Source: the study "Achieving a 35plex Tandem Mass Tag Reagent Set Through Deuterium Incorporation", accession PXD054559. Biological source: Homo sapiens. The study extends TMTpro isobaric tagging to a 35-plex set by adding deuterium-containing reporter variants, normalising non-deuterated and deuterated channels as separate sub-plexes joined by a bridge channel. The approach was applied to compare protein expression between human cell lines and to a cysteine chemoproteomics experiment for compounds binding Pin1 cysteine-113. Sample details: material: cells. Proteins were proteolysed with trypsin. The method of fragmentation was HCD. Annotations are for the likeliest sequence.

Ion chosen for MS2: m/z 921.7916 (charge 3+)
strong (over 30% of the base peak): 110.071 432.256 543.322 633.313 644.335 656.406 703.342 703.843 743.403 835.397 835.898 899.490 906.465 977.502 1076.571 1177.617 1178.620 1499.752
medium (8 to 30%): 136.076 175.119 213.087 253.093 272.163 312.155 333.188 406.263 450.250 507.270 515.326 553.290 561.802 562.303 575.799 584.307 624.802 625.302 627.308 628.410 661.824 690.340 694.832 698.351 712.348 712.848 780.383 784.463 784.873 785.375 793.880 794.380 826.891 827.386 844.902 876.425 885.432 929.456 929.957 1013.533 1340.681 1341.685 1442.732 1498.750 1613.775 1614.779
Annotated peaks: y1+ +R at 175.119, y3+ +TG at 333.188, y4+ +V at 432.256, y6+ +PD at 644.335, y7+ +V at 743.403, y8+ +Y at 906.465, y9+ +A at 977.502, y10+ +V at 1076.571, y11+ +T at 1177.617, y12+ +Y at 1340.681, y14+ +GT at 1498.750, y15+ +D at 1613.775, b1+ +[TMTpro]-T at 406.263, b2+ +H at 543.322, b2++ at 272.163, b3+ +I at 656.406, b4+ +Q at 784.463, b5+ +D at 899.490, b5++ at 450.250, b6+ +N at 1013.533, b6++ at 507.270, b7++ +H at 575.799, b8++ +D at 633.313, b9++ +G at 661.824, b10++ +T at 712.348, b11++ +Y at 793.880, b14++ +TVA at 929.456, y6-NH3+ at 627.308, y13-NH3++ at 712.848, b8-NH3++ at 624.802, b10-H2O++ at 703.342, b11-H2O++ at 784.873, b12-H2O++ at 835.397, a2+ at 515.326, a3+ at 628.410, internal-PD at 213.087, internal-HD at 253.093, internal-VPD at 312.155, imm H at 110.071, imm Y at 136.076, b8-NH3++ iso1 at 625.302, b10-H2O++ iso1 at 703.843, b11-H2O++ iso1 at 785.375, b11++ iso1 at 794.380, b12-H2O++ iso1 at 835.898, b14++ iso1 at 929.957, y11+ iso1 at 1178.620, y12+ iso1 at 1341.685
Likeliest peptide: [TMTpro]-THIQDNHDGTYTVAYVPDVTGR [0.99]
PTMs: a TMTpro tag on the N-terminus
Error: -2.0 ppm
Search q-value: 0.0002
Organism: Homo sapiens
Order not shown by the fragments: P17-D18, T20-G21